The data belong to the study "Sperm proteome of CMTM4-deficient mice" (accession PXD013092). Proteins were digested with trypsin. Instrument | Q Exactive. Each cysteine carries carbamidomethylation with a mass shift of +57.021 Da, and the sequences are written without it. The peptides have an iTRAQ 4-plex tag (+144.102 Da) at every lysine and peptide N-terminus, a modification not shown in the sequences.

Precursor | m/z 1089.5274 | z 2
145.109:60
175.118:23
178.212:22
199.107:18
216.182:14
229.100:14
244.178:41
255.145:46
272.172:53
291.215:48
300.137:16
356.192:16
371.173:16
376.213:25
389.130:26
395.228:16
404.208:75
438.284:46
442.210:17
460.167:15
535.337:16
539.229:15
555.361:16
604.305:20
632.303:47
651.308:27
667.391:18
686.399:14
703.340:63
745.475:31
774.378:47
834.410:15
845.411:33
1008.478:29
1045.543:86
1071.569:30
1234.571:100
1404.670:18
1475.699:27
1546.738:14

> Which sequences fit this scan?
  VCPMAAAVPESSATMSTAPR (confidence 99%)

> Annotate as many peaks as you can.
145.109 is whole tag, 175.118 is y1, 216.182 is a1, 229.100 is PM internal, 244.178 is b1, 255.145 is y2-NH3, 272.172 is y2, 300.137 is PMA internal, 371.173 is PMAA internal, 376.213 is a2, 389.130 is CPM internal, 404.208 is b2, 442.210 is PMAAA internal, 460.167 is CPMA internal, 604.305 is a4, 632.303 is b4, 703.340 is b5, 774.378 is b6, 834.410 is y8, 845.411 is b7, 1008.478 is y10, 1234.571 is y12, 1404.670 is y14, 1475.699 is y15, 1546.738 is y16

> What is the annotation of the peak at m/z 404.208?
The m/z 404.208 peak is b2, meaning the first 2 residues (VC), charge 1+.

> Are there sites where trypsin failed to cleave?
Zero missed sites.

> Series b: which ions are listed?
b1, b2, b4, b5, b6 and b7.